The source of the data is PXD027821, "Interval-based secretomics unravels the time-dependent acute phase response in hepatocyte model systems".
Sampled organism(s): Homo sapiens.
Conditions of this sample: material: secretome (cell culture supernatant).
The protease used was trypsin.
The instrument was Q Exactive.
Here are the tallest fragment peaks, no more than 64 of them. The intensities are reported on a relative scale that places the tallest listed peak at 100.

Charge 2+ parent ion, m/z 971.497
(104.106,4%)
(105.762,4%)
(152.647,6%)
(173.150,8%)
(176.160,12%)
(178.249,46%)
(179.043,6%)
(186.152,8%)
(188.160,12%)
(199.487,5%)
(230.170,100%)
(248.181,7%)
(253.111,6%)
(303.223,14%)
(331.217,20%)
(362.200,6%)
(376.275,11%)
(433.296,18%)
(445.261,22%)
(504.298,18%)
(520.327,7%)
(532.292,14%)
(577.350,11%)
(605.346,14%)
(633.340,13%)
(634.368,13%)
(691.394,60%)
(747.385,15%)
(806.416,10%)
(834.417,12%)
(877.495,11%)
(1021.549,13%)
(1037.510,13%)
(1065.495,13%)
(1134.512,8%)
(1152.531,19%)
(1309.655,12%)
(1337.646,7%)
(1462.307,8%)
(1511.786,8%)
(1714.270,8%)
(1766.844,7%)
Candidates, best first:
- [TMT6plex]-TNSTGGSSGSSVGGGSGK[TMT6plex] (0.99)
Modified residues: a TMT 6/10/11-plex tag on the N-terminus and a TMT 6/10/11-plex tag on K18
Elemental formula: C71[13C]8H134N22[15N]2O32
Explained intensity: 73%
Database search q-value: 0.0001
Order not shown by the fragments: G9-S10
Fragment annotation:
(104.106,4%) [unassigned]
(105.762,4%) [unassigned]
(152.647,6%) [unassigned]
(173.150,8%) [unassigned]
(176.160,12%) [unassigned]
(178.249,46%) [unassigned]
(179.043,6%) [unassigned]
(186.152,8%) [unassigned]
(188.160,12%) [unassigned]
(199.487,5%) [unassigned]
(230.170,100%) [whole tag]
(248.181,7%) [unassigned]
(253.111,6%) [unassigned]
(303.223,14%) [a1]
(331.217,20%) [b1]
(362.200,6%) [unassigned]
(376.275,11%) [y1]
(433.296,18%) [y2]
(445.261,22%) [b2]
(504.298,18%) [a3]
(520.327,7%) [y3]
(532.292,14%) [b3]
(577.350,11%) [y4]
(605.346,14%) [a4]
(633.340,13%) [b4]
(634.368,13%) [y5]
(691.394,60%) [y6]
(747.385,15%) [b6]
(806.416,10%) [a7]
(834.417,12%) [b7]
(877.495,11%) [y8]
(1021.549,13%) [y10]
(1037.510,13%) [a10]
(1065.495,13%) [b10]
(1134.512,8%) [b11-H2O]
(1152.531,19%) [b11]
(1309.655,12%) [y14]
(1337.646,7%) [unassigned]
(1462.307,8%) [unassigned]
(1511.786,8%) [unassigned]
(1714.270,8%) [unassigned]
(1766.844,7%) [unassigned]